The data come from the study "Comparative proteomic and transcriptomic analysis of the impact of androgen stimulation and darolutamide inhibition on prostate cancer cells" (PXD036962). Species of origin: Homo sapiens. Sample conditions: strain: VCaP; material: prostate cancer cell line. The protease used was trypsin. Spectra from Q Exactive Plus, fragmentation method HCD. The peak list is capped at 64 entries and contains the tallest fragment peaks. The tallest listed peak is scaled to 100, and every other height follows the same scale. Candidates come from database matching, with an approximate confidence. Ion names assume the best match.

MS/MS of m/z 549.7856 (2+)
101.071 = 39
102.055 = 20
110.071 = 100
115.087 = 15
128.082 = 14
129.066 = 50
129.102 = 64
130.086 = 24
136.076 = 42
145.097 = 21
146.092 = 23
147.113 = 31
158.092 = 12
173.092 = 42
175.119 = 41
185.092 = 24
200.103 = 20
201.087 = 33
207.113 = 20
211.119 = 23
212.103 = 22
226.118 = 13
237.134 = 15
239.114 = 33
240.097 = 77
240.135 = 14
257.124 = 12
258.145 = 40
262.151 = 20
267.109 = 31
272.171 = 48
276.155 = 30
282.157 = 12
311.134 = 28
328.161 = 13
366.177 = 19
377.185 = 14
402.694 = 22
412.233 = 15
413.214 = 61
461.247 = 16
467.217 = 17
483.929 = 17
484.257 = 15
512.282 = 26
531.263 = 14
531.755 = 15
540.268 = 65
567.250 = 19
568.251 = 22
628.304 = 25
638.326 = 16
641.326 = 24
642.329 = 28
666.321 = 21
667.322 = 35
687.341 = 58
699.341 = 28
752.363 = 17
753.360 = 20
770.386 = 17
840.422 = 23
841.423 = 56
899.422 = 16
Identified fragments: 175.12 = y1 +R, 262.15 = y2 +S, 461.25 = y4 +AQ, 687.34 = y6 +PE, 185.09 = b2 +[Acetyl]-AA, 412.23 = b4 +AR, 638.33 = b6 +PE, 158.09 = y1-NH3, 484.26 = y9-H2O 2+, 101.07 = imm(Q), 102.06 = imm(E)
Candidate: [Acetyl]-AAARPEAQSR - 0.99
Modifications: acetylation on the N-terminus
Calculated monoisotopic mass: 1097.5578 Da
Error: -1.0 ppm
Backbone bonds with an ion: 5 of 9
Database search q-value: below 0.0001
Protein: Zinc finger protein 784 (ZNF784, Q8NCA9)
Residues: 2-11
Measured neutral mass: 1097.557 Da
Order taken from the database: A1-A2, A3-R4, P5-E6, A7-Q8